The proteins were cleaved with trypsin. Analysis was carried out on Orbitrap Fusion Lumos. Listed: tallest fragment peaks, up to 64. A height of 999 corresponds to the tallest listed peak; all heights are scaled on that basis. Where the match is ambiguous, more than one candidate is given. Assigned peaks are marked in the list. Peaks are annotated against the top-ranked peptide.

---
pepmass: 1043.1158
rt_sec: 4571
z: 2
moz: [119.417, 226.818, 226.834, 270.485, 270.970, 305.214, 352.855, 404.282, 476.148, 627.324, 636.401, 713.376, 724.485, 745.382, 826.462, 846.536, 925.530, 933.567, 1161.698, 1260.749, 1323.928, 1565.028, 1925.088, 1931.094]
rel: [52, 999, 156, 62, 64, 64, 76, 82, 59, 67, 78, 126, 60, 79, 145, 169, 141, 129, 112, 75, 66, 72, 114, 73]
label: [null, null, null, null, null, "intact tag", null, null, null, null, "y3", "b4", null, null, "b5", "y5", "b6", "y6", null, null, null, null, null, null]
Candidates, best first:
* [TMTpro]-STGYLVGGISPLGQK[TMTpro] (prob. 90%)
Chemical formula: C82[13C]14H159N19[15N]4O27 | Precursor mass error: +2.1 ppm | Bonds covered: 6 of 14